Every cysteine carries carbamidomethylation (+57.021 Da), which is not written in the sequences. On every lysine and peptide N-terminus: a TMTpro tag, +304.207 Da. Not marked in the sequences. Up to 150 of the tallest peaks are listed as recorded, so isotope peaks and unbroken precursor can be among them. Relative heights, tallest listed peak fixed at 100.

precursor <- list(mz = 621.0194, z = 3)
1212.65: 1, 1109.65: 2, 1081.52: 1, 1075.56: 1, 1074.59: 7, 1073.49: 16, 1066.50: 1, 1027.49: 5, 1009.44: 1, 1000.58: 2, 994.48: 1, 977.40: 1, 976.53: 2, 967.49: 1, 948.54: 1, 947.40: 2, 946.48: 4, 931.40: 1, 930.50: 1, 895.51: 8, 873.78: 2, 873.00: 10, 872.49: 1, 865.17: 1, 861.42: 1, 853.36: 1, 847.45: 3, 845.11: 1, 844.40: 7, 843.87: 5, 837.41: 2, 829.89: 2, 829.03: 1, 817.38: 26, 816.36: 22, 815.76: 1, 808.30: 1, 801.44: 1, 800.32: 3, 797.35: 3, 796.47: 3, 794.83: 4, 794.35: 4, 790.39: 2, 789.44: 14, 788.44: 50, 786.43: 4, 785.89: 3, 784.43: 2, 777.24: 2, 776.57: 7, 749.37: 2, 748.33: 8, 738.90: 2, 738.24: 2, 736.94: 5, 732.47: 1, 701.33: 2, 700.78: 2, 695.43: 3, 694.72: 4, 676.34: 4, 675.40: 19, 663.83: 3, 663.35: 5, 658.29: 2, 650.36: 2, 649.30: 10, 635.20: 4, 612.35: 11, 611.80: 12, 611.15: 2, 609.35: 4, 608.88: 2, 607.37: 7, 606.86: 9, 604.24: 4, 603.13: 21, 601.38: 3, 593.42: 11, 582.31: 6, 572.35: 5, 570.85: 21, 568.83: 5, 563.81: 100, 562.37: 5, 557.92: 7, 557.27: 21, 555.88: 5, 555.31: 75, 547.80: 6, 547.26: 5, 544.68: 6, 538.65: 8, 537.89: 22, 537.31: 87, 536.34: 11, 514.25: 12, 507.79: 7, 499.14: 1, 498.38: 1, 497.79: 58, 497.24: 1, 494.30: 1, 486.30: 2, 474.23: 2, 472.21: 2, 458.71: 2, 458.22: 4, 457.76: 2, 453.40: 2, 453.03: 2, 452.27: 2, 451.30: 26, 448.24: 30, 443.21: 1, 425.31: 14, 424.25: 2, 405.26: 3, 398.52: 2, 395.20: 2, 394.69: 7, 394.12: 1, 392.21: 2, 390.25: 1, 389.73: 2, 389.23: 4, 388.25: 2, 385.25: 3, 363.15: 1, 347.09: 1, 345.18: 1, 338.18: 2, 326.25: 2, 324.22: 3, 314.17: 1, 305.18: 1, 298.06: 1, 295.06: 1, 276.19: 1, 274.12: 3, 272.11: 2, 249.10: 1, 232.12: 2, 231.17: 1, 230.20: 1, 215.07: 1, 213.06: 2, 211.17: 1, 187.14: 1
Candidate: AADLLPDIVLM[+15.9949]DVR
Probability correct: 0.99
Modifications: oxidation on M11
Molecular formula: C76[13C]7H142N18[15N]2O25S
Calculated mass: 1860.0351 Da
Error: +0.7 ppm
Share of listed intensity explained: 27%
Bond coverage: 9 of 13
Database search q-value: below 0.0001
Neutral mass: 1860.036 Da
Order taken from the database: A1-D3, D7-I8, V13-R14
Assignments: y_2 = 274.12, y_3 = 389.23, y_4 = 536.34, y_5 = 649.30, y_6 = 748.33, y_8 = 976.53, y_9 = 1073.49, y_9++ = 537.31, b_3 = 562.37, b_4 = 675.40, b_5 = 788.44, b_8++ = 557.27, b_9++ = 606.86, b_10++ = 663.35, b_11++ = 736.94, y_5 iso1 = 650.36, b_4 iso1 = 676.34, y_6 iso1 = 749.37, b_5 iso1 = 789.44, y_8 iso1 = 977.40, y_9 iso1 = 1074.59

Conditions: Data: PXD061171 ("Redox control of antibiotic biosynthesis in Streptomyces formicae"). Taxon: Streptomyces formicae. The sample: material: whole-cell biomass; medium: SFM agar; time: 5 days growth. Protein digestion was performed with trypsin. Instrument: Orbitrap Eclipse; fragmentation: CID. Expect fragment mass errors of up to 0.5 m/z.